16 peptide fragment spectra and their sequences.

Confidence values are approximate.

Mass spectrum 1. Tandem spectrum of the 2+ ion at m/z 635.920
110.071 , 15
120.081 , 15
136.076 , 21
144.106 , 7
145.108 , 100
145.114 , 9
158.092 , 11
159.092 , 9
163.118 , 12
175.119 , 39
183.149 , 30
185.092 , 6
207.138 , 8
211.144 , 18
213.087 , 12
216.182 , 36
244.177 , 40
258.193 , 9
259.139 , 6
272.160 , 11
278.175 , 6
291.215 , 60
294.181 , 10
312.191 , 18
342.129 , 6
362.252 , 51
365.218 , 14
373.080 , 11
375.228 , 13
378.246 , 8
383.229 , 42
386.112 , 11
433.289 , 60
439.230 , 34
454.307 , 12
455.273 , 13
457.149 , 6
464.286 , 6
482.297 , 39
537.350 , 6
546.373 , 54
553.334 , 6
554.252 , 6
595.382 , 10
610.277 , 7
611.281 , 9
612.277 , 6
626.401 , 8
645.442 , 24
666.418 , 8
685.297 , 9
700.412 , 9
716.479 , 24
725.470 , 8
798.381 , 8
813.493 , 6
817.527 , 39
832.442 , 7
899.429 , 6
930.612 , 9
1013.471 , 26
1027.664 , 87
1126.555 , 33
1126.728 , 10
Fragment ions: cleaved tag (145.108); PI-28 internal (183.149); PI internal (211.144); a1 (216.182); b1 (244.177); TAV internal (272.160); y1 (291.215); PIT-18 internal (294.181); PIT internal (312.191); y2 (362.252); PITA internal (383.229); y3 (433.289); PITAV internal (482.297); b4-18 (537.350); y4 (546.373); PITAVI internal (595.382); b5 (626.401); y5 (645.442); y6 (716.479); b6 (725.470); y7 (817.527); y8 (930.612); y9 (1027.664)
Best candidate: [iTRAQ4plex]-VPITAVIAAK[iTRAQ4plex]
How sure: 0.99
Monoisotopic mass: 1269.8264 Da
Bond coverage: 9 of 9
From protein: Tripeptidyl-peptidase 2 (Tpp2, Q64514)

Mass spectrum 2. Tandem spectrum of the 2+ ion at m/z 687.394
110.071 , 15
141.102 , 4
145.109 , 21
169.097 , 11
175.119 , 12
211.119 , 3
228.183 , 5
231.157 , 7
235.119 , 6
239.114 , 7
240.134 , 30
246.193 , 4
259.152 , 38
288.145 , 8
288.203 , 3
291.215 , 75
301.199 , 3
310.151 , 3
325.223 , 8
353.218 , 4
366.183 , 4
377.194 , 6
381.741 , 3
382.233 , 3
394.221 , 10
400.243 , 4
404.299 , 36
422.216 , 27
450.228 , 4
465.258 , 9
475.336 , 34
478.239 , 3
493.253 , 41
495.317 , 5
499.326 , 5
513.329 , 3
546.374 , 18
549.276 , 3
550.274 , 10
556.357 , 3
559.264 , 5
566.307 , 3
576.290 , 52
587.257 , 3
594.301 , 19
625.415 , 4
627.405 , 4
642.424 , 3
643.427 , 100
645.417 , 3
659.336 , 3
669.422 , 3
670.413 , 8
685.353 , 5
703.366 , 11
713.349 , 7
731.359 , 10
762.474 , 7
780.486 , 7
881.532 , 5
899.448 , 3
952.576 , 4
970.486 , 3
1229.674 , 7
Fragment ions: imm(H) (110.071); PA-28 internal (141.102); cleaved tag (145.109); PA internal (169.097); TH-28 internal (211.119); a1 (231.157); HP internal (235.119); TH internal (239.114); PAA internal (240.134); b1 (259.152); y1 (291.215); ATH internal (310.151); PAAI internal (353.218); b5^2 (366.183); HPAA internal (377.194); y6-17^2 (382.233); a2 (394.221); y2 (404.299); b2 (422.216); b7^2 (450.228); a3 (465.258); y3 (475.336); b3 (493.253); y4 (546.374); a4 (566.307); b4-18 (576.290); b4 (594.301); y5 (643.427); a5 (703.366); b5-18 (713.349); b5 (731.359); y6 (780.486); y7 (881.532); b7 (899.448); y8 (952.576); b8 (970.486)
Best candidate: [iTRAQ4plex]-NYATHPAAIK[iTRAQ4plex]
How sure: 0.99
Monoisotopic mass: 1372.7707 Da
Bond coverage: 9 of 9

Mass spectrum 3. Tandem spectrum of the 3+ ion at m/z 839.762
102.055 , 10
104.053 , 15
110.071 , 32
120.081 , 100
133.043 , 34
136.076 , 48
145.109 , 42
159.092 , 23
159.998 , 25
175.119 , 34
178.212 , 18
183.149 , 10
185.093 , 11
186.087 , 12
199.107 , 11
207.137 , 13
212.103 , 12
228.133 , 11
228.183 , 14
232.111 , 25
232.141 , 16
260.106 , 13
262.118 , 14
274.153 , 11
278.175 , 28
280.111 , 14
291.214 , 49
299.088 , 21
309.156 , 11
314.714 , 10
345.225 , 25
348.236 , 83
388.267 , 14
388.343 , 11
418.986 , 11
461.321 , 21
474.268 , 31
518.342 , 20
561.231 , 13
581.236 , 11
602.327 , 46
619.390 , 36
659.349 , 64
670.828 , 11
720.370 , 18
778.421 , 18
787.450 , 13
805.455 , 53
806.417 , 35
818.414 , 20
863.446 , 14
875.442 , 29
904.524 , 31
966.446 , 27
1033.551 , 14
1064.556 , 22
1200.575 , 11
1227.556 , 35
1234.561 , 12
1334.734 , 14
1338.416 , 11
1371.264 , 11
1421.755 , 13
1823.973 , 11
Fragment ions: imm(E) (102.055); imm(F) (120.081); imm(C(cam)) (133.043); cleaved tag (145.109); QG internal (186.087); NI internal (228.133); C[Carbamidomethyl]V-28 internal (232.111); b1 (232.141); C[Carbamidomethyl]V internal (260.106); FN internal (262.118); y1 (291.214); b2 (345.225); y2 (348.236); y3 (461.321); b3 (474.268); y4 (518.342); b4 (602.327); y5 (619.390); b5 (659.349); a6 (778.421); y7-18 (787.450); y7 (805.455); b6 (806.417); y8 (904.524); b7 (966.446); y9 (1064.556); b9 (1227.556)
Best candidate: [iTRAQ4plex]-SIEQGFC[Carbamidomethyl]FNILC[Carbamidomethyl]VGETGIGK[iTRAQ4plex]
How sure: 0.99
Monoisotopic mass: 2516.2647 Da
Bond coverage: 16 of 19
From protein: Septin-10 (Septin10, Q8C650)

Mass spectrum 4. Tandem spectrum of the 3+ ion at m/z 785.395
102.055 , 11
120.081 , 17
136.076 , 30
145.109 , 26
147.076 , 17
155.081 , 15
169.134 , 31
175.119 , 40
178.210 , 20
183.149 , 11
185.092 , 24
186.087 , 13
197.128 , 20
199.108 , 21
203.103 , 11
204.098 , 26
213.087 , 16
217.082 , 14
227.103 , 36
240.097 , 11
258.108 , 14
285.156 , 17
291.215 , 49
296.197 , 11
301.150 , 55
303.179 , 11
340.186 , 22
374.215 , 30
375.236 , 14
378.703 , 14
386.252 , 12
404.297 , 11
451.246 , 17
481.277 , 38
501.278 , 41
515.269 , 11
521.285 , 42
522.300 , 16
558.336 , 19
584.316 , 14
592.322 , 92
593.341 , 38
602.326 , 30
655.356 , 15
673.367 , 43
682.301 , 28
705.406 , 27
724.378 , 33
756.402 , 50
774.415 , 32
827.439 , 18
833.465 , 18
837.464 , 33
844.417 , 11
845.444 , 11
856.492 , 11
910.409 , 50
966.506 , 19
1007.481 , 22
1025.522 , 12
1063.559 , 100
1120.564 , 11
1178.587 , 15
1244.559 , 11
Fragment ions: imm(E) (102.055); imm(F) (120.081); cleaved tag (145.109); y1 (175.119); PEL internal (340.186); y3 (375.236); b2 (386.252); b3 (501.278); y4 (522.300); b4-18 (584.316); y5 (593.341); b4 (602.326); b5-18 (655.356); b5 (673.367); y6 (724.378); b6-18 (756.402); b6 (774.415); b7-18 (827.439); y7 (837.464); b7 (845.444); y8 (966.506); y9 (1063.559); y10 (1178.587)
Best candidate: [iTRAQ4plex]-LQDTATATTEDPELMAFLSR
How sure: 0.99
Monoisotopic mass: 2353.1593 Da
Bond coverage: 15 of 19
From protein: GDP-fucose protein O-fucosyltransferase 4 (Fut11, Q8BHC9)

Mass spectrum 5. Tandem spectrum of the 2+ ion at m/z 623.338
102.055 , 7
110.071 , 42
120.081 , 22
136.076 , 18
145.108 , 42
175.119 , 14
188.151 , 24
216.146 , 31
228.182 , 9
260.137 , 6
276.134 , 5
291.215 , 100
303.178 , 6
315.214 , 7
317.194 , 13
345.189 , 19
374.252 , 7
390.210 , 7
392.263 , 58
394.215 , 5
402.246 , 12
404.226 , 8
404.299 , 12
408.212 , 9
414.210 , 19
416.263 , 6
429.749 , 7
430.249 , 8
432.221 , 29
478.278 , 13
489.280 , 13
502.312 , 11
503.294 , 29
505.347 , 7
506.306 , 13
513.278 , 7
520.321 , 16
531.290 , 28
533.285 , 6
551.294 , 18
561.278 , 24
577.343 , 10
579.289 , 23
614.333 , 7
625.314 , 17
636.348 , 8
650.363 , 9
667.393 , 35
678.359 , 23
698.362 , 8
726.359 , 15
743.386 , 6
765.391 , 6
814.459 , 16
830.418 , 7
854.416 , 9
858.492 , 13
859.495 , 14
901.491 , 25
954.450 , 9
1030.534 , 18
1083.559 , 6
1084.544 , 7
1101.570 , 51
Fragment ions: imm(E) (102.055); imm(F) (120.081); cleaved tag (145.108); a1 (188.151); b1 (216.146); FQ internal (276.134); y1 (291.215); a2 (317.194); b2 (345.189); y2-18 (374.252); y2 (392.263); a3 (404.226); b3-18 (414.210); b3 (432.221); y3-18 (502.312); y3-17 (503.294); y3 (520.321); a4 (551.294); b4-18 (561.278); b4 (579.289); parent-18^2 (614.333); y4-17 (650.363); y4 (667.393); a5 (698.362); b5 (726.359); y5 (814.459); b6 (854.416); y6 (901.491); y7 (1030.534)
Best candidate: [iTRAQ4plex]-AESFFQTK[iTRAQ4plex]
How sure: 0.99
Monoisotopic mass: 1244.6645 Da
Bond coverage: 7 of 7
From protein: Acylamino-acid-releasing enzyme (Apeh, Q8R146)

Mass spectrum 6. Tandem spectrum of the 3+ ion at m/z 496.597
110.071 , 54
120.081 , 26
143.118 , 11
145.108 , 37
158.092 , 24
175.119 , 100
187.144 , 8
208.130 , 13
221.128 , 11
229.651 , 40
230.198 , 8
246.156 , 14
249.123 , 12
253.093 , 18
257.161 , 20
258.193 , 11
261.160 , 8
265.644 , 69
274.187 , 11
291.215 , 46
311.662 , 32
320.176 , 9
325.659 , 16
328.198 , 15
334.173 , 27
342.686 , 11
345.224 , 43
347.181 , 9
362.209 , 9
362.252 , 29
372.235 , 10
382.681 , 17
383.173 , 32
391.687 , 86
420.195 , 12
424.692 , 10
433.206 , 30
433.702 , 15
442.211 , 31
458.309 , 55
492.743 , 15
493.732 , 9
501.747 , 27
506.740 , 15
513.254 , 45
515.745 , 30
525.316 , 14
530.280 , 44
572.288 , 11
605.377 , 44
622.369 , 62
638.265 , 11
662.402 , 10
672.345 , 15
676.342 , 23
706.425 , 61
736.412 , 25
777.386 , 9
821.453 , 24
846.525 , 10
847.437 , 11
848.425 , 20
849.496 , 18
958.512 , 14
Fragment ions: imm(H) (110.071); imm(F) (120.081); cleaved tag (145.108); y1-17 (158.092); y1 (175.119); b2^2 (208.130); TF-28 internal (221.128); TF internal (249.123); DH internal (253.093); y2-17 (257.161); FL internal (261.160); b3^2 (265.644); y2 (274.187); y8^3 (320.176); b4-17^2 (325.659); y3-17 (328.198); b4^2 (334.173); y3 (345.224); TFL internal (362.209); b5-18^2 (382.681); b5-17^2 (383.173); b5^2 (391.687); b6-18^2 (433.206); b6-17^2 (433.702); b6^2 (442.211); y4 (458.309); b7-18^2 (506.740); b3-17 (513.254); b7^2 (515.745); b3 (530.280); b8^2 (572.288); y5 (605.377); y6 (706.425); y7 (821.453); y8 (958.512)
Best candidate: [iTRAQ4plex]-NRDHDTFLAVR
How sure: 0.99
Monoisotopic mass: 1486.7763 Da
Bond coverage: 9 of 10
From protein: Vesicular integral-membrane protein VIP36 (Lman2, Q9DBH5)

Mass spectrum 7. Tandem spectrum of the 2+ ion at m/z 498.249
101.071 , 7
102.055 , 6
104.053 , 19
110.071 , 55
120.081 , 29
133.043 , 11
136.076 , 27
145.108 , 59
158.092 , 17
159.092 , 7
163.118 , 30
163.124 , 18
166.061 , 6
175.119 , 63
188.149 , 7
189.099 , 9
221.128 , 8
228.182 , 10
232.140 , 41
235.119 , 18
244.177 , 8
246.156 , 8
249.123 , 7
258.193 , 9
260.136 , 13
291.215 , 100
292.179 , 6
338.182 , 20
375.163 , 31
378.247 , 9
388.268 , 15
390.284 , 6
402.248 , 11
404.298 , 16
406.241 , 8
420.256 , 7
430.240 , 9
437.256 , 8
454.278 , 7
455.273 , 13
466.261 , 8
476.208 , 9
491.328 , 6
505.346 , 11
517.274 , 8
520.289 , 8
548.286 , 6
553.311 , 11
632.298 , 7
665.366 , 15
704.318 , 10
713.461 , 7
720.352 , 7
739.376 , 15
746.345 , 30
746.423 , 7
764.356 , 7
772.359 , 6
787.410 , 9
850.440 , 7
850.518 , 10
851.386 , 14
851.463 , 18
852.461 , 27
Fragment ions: imm(E) (102.055); imm(F) (120.081); cleaved tag (145.108); y1-17 (158.092); y1 (175.119); y2 (232.140); b1 (292.179); y4 (476.208); b3 (520.289); y6 (704.318); b5-18 (746.345); b5 (764.356)
Best candidate: [iTRAQ4plex]-FLDEDGR
How sure: 0.95
Monoisotopic mass: 994.4842 Da
Bond coverage: 4 of 6
From protein: Cytochrome P450 2S1 (Cyp2s1, Q9DBX6)

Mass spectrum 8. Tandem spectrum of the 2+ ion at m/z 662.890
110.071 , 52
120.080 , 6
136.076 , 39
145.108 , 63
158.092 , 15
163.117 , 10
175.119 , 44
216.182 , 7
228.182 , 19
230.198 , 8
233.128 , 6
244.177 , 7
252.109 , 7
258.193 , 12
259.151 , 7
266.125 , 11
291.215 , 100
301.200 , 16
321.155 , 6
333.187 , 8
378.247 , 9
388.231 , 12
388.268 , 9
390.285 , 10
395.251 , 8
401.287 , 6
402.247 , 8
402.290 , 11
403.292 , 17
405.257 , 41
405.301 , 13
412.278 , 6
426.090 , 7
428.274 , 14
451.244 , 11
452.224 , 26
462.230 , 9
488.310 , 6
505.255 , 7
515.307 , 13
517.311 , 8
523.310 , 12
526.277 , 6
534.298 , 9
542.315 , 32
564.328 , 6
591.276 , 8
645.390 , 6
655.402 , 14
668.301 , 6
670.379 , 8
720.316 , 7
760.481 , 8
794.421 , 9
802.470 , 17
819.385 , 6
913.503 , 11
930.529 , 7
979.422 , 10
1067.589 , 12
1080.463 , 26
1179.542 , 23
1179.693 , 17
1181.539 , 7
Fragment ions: imm(H) (110.071); imm(F) (120.080); cleaved tag (145.108); a1 (230.198); b1 (258.193); y1 (291.215); y2-17 (388.231); b2 (395.251); y2 (405.257); b3 (523.310); HQFL internal (526.277); y7^2 (534.298); y3 (542.315); y4 (655.402); b4 (670.379); y5 (802.470); y6-17 (913.503); y6 (930.529); y7 (1067.589)
Best candidate: [iTRAQ4plex]-LHQFLHNK[iTRAQ4plex]
How sure: 0.99
Monoisotopic mass: 1323.7655 Da
Bond coverage: 7 of 7
From protein: E3 ubiquitin-protein ligase TRIM69 (Trim69, Q80X56)

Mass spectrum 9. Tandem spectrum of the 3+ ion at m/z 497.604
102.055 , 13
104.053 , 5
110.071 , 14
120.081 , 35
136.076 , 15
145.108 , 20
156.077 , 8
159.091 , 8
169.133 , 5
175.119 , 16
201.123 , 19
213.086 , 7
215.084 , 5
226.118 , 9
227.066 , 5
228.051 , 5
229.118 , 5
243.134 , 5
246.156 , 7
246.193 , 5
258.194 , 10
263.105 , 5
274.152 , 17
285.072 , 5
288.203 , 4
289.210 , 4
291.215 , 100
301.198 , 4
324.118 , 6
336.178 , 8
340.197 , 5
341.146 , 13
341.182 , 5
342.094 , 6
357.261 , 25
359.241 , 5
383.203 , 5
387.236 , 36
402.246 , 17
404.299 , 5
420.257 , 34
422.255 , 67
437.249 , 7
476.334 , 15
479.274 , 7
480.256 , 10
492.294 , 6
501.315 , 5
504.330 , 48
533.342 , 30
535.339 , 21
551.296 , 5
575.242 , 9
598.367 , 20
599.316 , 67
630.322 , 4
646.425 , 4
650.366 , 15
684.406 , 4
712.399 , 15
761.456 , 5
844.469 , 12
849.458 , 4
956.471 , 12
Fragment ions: imm(E) (102.055); imm(M) (104.053); cleaved tag (145.108); a1 (246.156); b1 (274.152); y1 (291.215); a2 (359.241); b2 (387.236); y2 (422.255); y3 (535.339); b4 (599.316); y4 (650.366); a5 (684.406); b5 (712.399); b7 (956.471)
Best candidate: [iTRAQ4plex]-ELPDLEDLMK[iTRAQ4plex]
How sure: 0.99
Monoisotopic mass: 1489.7942 Da
Bond coverage: 8 of 9
From protein: Glyoxalase domain-containing protein 4 (Glod4, Q9CPV4)

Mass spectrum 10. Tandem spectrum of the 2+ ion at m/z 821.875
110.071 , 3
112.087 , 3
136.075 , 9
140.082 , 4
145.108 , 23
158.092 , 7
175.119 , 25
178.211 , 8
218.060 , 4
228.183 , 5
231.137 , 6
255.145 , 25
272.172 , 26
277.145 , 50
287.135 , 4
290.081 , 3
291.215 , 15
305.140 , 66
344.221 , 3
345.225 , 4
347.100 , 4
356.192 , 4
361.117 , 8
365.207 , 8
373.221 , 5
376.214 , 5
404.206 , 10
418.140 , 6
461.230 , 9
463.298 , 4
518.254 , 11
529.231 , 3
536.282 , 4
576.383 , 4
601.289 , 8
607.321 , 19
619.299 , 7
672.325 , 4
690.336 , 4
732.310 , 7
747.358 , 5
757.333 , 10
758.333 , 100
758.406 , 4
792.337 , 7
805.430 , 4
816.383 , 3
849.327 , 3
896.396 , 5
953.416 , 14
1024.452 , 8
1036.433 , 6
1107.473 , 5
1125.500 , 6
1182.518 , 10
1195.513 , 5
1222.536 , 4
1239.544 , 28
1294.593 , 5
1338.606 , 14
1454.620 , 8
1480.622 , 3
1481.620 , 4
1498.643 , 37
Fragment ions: imm(R-17) (112.087); imm(Y) (136.075); cleaved tag (145.108); y1-17 (158.092); y1 (175.119); GC[Carbamidomethyl] internal (218.060); y2-17 (255.145); y2 (272.172); a1 (277.145); GGTA internal (287.135); C[Carbamidomethyl]E internal (290.081); b1 (305.140); GC[Carbamidomethyl]E internal (347.100); y3-17 (356.192); C[Carbamidomethyl]EA internal (361.117); y3 (373.221); a2 (376.214); b2 (404.206); AGC[Carbamidomethyl]E internal (418.140); b3 (461.230); b4 (518.254); y4 (536.282); b5-18 (601.289); y5 (607.321); b5 (619.299); b6-18 (672.325); b6 (690.336); b7 (747.358); y7 (896.396); y8 (953.416); y9 (1024.452); b9 (1036.433); b10 (1107.473); y10 (1125.500); y11 (1182.518); y12 (1239.544); y13 (1338.606)
Best candidate: [iTRAQ4plex]-C[Carbamidomethyl]VGGTAGC[Carbamidomethyl]EAYTPR
How sure: 0.99
Monoisotopic mass: 1641.7361 Da
Bond coverage: 12 of 13
From protein: Store-operated calcium entry-associated regulatory factor (Saraf, Q8R3Q0)

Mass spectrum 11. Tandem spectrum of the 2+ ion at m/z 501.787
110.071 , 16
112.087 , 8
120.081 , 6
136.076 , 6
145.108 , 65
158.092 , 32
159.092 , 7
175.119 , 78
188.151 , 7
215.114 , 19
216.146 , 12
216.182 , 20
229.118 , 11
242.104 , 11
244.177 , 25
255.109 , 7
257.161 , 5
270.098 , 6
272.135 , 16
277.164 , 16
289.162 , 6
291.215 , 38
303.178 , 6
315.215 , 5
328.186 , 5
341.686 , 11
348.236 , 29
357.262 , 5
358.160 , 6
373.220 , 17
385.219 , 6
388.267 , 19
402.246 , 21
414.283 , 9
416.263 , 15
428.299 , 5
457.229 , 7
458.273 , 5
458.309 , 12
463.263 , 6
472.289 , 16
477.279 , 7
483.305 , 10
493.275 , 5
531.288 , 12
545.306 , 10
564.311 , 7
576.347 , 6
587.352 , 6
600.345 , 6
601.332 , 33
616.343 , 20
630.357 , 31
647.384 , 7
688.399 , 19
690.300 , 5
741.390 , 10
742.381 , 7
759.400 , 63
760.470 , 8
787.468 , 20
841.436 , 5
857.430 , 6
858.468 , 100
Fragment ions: imm(R-17) (112.087); cleaved tag (145.108); y1-17 (158.092); y1 (175.119); a1 (216.182); b1 (244.177); y2-17 (272.135); y2 (289.162); EVE internal (358.160); b2 (373.220); y3-17 (385.219); y3 (402.246); b3 (472.289); parent-17^2 (493.275); y4 (531.288); b4 (601.332); y5 (630.357); y6-18 (741.390); y6 (759.400)
Best candidate: [iTRAQ4plex]-VEVEINR
How sure: 0.99
Monoisotopic mass: 1001.5627 Da
Bond coverage: 6 of 6
From protein: SEC23-interacting protein (Sec23ip, Q6NZC7)

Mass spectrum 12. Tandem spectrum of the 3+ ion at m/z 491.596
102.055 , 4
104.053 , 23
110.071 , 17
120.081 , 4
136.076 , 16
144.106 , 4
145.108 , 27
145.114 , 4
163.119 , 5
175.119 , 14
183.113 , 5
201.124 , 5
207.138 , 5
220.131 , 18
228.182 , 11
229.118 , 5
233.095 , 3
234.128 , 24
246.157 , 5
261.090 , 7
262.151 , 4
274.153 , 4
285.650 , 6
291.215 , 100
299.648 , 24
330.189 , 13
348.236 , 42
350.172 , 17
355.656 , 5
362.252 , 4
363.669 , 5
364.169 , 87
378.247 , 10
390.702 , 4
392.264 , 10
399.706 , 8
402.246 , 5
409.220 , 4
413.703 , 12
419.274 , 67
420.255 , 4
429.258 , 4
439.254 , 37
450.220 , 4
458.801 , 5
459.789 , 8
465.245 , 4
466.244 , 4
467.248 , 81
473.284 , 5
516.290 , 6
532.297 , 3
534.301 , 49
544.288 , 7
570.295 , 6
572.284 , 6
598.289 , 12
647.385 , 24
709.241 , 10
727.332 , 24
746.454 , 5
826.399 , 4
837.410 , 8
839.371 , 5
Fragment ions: imm(E) (102.055); imm(M) (104.053); imm(H) (110.071); cleaved tag (145.108); EV-28 internal (201.124); EV internal (229.118); ME-28 internal (233.095); b3^2 (234.128); ME internal (261.090); y1 (291.215); b4^2 (299.648); b2 (330.189); y2 (348.236); b5-17^2 (355.656); b5^2 (364.169); y3-17 (402.246); b6^2 (413.703); y3 (419.274); a3 (439.254); b3-17 (450.220); b3 (467.248); y4-18 (516.290); y4 (534.301); a4 (570.295); b4 (598.289); y5 (647.385); b5 (727.332); y6 (746.454); b6 (826.399)
Best candidate: [iTRAQ4plex]-ANHMEVLDAGK[iTRAQ4plex]
How sure: 0.99
Monoisotopic mass: 1471.7697 Da
Bond coverage: 9 of 10
From protein: Purine nucleoside phosphorylase (Pnp, P23492)

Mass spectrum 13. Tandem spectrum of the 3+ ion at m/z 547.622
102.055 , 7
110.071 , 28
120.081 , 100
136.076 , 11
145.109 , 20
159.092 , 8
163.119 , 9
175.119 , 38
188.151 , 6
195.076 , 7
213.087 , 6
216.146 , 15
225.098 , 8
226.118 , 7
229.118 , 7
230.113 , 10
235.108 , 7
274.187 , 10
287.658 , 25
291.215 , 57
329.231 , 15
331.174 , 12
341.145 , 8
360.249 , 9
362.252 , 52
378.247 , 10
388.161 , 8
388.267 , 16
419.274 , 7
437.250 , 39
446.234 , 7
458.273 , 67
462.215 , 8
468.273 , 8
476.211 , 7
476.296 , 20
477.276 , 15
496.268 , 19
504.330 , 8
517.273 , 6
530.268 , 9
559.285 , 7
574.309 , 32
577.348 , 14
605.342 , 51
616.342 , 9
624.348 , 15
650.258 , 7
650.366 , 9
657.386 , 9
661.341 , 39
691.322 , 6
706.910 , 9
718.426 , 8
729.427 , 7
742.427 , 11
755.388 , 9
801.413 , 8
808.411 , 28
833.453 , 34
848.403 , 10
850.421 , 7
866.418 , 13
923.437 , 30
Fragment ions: imm(E) (102.055); imm(H) (110.071); imm(F) (120.081); imm(Y) (136.076); cleaved tag (145.109); y1 (175.119); a1 (188.151); b1 (216.146); SH internal (225.098); LD internal (229.118); FS internal (235.108); y2 (274.187); y4^2 (287.658); b2 (329.231); y5^2 (331.174); SHY internal (388.161); y3 (437.250); b3 (458.273); y4 (574.309); a4 (577.348); b4 (605.342); y5 (661.341); b5 (718.426); y6 (808.411); b6 (833.453); y7 (923.437)
Best candidate: [iTRAQ4plex]-ALEFLDFSHYVR
How sure: 0.99
Monoisotopic mass: 1639.8480 Da
Bond coverage: 11 of 11
From protein: Androglobin (Adgb, G3UZ78)

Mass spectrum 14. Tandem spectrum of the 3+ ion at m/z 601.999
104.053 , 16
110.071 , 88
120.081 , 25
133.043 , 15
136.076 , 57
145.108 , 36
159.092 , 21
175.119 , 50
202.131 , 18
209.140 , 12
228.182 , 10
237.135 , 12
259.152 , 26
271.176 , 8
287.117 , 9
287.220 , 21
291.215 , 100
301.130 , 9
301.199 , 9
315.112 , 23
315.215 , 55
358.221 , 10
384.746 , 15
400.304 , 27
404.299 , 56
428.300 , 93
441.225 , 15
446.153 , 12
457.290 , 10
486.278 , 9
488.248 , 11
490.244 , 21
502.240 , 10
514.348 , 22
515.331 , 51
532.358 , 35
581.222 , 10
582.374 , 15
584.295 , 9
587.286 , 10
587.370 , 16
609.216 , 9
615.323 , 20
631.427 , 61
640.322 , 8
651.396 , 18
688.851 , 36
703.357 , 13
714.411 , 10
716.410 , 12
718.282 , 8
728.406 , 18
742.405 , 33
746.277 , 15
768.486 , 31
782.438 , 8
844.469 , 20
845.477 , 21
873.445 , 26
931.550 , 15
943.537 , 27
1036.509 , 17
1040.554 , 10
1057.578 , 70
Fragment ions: imm(M) (104.053); imm(H) (110.071); imm(C(cam)) (133.043); imm(Y) (136.076); cleaved tag (145.108); b1 (202.131); HV-28 internal (209.140); HV internal (237.135); a2 (287.220); y1 (291.215); YH internal (301.130); PGC[Carbamidomethyl] internal (315.112); b2 (315.215); y5^2 (384.746); a3 (400.304); y2 (404.299); b3 (428.300); PGC[Carbamidomethyl]M internal (446.153); y3-18 (514.348); y3-17 (515.331); y3 (532.358); b5 (582.374); b9^2 (587.286); PGC[Carbamidomethyl]MY internal (609.216); y4 (631.427); y9^2 (640.322); y10^2 (688.851); a6 (714.411); b6 (742.405); PGC[Carbamidomethyl]MYH internal (746.277); y5 (768.486); b7 (873.445); y6 (931.550); b8 (1036.509)
Best candidate: [iTRAQ4plex]-GLLPGC[Carbamidomethyl]MYHVQLK[iTRAQ4plex]
How sure: 0.99
Monoisotopic mass: 1802.9779 Da
Bond coverage: 12 of 12
From protein: BOS complex subunit NOMO1 (Nomo1, Q6GQT9)

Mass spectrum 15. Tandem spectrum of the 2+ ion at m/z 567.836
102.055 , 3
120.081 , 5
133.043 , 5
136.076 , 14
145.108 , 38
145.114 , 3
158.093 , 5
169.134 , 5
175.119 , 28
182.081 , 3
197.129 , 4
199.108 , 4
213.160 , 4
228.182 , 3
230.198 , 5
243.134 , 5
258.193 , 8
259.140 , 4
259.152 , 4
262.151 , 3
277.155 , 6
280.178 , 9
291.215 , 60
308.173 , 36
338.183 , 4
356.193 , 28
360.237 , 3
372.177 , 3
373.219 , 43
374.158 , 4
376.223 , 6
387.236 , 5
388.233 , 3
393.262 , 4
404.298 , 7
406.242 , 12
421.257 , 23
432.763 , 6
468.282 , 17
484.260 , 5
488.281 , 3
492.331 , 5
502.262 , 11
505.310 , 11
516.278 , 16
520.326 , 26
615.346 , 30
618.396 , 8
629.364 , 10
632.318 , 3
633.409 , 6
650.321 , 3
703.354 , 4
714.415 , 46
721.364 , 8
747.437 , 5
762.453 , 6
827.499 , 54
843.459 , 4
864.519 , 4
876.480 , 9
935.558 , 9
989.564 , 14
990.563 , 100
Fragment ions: imm(E) (102.055); imm(Y) (136.076); cleaved tag (145.108); y1-17 (158.093); y1 (175.119); PT internal (199.108); IV internal (213.160); IE internal (243.134); y2-17 (259.140); a1 (280.178); b1 (308.173); y3-17 (356.193); y3 (373.219); a2 (393.262); b2 (421.257); a3 (492.331); y4 (502.262); b3 (520.326); y5 (615.346); b4 (633.409); y6 (714.415); b5 (762.453); y7 (827.499)
Best candidate: [iTRAQ4plex]-YIVIEPTR
How sure: 0.99
Monoisotopic mass: 1133.6566 Da
Bond coverage: 6 of 7
From protein: Transmembrane protein 11, mitochondrial (Tmem11, Q8BK08)

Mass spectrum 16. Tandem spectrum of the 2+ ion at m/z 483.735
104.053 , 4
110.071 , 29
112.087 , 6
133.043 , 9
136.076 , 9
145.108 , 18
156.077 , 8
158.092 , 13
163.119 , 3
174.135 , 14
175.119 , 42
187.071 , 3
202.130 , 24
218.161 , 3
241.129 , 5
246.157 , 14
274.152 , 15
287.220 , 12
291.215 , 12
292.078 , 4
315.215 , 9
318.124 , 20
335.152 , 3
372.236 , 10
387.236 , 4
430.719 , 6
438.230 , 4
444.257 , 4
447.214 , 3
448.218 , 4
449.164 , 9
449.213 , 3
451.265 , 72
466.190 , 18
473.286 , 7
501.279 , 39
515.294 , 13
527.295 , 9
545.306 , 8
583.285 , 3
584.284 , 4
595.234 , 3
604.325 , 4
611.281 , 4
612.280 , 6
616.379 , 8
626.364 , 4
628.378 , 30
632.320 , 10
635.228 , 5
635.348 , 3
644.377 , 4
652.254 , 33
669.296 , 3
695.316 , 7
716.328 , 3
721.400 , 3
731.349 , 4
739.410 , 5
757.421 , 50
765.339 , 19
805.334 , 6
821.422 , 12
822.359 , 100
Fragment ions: imm(M) (104.053); imm(R-17) (112.087); imm(C(cam)) (133.043); cleaved tag (145.108); y1-17 (158.092); a1 (174.135); y1 (175.119); b1 (202.130); a2 (287.220); b2 (315.215); y2-17 (318.124); y2 (335.152); b3 (372.236); y3-17 (449.164); y3 (466.190); a4 (473.286); b4 (501.279); y4 (595.234); a5 (604.325); b5 (632.320); y5-17 (635.228); y5 (652.254); y6 (765.339)
Best candidate: [iTRAQ4plex]-GIGEMC[Carbamidomethyl]R
How sure: 0.99
Monoisotopic mass: 965.4545 Da
Bond coverage: 6 of 6
From protein: Leucine-rich colipase-like protein 1 (Lrcol1, Q3URS3)

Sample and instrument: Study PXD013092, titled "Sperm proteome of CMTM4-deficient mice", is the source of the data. Sample: Mus musculus. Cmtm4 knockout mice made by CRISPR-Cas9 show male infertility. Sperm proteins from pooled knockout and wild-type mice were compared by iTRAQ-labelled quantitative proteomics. Sample details: material: sperm; itraq mix: Cmtm4 knockout and wild type. Proteins were digested with trypsin. The measurements were made on Q Exactive.